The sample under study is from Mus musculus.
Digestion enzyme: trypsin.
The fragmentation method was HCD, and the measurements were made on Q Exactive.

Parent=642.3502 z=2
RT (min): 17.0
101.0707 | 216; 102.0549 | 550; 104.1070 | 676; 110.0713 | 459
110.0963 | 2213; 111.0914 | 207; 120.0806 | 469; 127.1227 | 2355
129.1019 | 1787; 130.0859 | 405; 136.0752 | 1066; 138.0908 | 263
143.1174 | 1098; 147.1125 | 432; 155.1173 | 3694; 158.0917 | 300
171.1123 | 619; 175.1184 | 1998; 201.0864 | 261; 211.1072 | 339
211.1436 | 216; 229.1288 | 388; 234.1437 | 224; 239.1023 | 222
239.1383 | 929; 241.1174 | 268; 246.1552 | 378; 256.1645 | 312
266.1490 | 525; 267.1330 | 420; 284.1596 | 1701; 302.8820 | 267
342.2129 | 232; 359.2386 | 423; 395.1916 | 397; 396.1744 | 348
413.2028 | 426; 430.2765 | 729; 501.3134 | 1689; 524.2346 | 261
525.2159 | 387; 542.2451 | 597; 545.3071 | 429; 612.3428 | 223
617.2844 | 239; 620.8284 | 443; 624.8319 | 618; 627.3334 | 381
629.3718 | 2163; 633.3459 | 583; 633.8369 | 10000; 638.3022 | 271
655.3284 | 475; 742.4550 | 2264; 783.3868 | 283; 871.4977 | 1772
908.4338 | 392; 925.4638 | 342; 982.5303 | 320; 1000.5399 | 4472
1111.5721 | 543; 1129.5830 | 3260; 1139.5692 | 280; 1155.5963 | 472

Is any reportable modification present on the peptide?
Yes. Modification(s): an acetaldehyde adduct on the N-terminus.

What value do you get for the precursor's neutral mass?
1282.686 Da, calculated as (m/z − 1.00728) × 2.

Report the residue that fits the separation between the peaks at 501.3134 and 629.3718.
Measured gap 128.0584 versus residue mass 128.0586: a match to glutamine (Q).

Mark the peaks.
precursor-NH3 2+ 633.8369 | y9 1000.5399 | b1 155.1173 | y10 1129.5830 | a1 127.1227 | y7 742.4550 | y6 629.3718 | y1 175.1184 | y8 871.4977 | b2 284.1596 | y5 501.3134 | y4 430.2765 | b4 542.2451 | precursor-H2O 2+ 633.3459 | immonium E 102.0549 | y10-H2O 1111.5721 | b2-H2O 266.1490 | b5 655.3284 | b3 413.2028 | y3 359.2386 | b2-NH3 267.1330 | b3-H2O 395.1916 | b8-NH3 908.4338 | y2-NH3 229.1288 | b4-NH3 525.2159 | a5 627.3334 | y2 246.1552 | b3-NH3 396.1744 | b8 925.4638 | y9-H2O 982.5303 | a2 256.1645 | y1-NH3 158.0917 | b6 783.3868 | b5-NH3 638.3022 | b4-H2O 524.2346 | y3-NH3 342.2129 | y6-NH3 612.3428 | immonium Q 101.0707

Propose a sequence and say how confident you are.
1. [+26.0157]-KEEELQAALAR - 90%

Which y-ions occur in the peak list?
y1, y2, y3, y4, y5, y6, y7, y8, y9 and y10.

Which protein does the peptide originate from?
Myosin-11 (Myh11, O08638), residues 1088 to 1098 (other genes whose proteins hold it: 1).

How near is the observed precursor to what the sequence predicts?
Since the calculated m/z is 642.3513, the error works out to -1.8 ppm.